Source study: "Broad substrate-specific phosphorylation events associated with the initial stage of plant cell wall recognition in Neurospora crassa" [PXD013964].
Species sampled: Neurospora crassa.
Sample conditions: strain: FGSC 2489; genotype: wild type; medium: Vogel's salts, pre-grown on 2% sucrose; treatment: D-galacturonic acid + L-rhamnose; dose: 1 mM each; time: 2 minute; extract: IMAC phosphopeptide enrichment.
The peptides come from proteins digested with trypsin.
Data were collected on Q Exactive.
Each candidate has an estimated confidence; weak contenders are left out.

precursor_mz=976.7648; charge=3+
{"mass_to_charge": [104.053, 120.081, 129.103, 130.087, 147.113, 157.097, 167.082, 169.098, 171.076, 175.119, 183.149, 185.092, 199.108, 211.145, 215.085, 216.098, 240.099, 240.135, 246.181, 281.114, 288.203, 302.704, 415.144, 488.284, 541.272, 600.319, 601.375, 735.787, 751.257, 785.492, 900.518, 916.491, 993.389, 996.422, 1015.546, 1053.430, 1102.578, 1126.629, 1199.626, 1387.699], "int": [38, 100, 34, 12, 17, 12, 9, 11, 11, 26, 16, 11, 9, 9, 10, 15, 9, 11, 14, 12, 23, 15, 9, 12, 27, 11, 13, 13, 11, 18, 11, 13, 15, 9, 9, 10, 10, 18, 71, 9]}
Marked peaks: 104.053 imm(M); 157.097 int. PS-CO; 167.082 int. PS-H2O; 175.119 y1; 185.092 int. PS; 199.108 b2; 216.098 int. TN; 288.203 y2; 415.144 int. PSDD; 488.284 y4; 600.319 y11 2+; 601.375 y5; 751.257 b6; 785.492 y7; 900.518 y8; 993.389 b8; 1015.546 y9; 1102.578 y10; 1199.626 y11; 1387.699 y13
Leading candidate: TPS(ph)QQELEMTNMAGMPSDDALLAEIR 0.75; T(ph)PSQQELEMTNMAGMPSDDALLAEIR 0.20
The doubt is over which residue is modified.
Protein: chitin synthase (chs-5, Q7RVP6); Location: 1802-1827; Observed mass: 2927.273 Da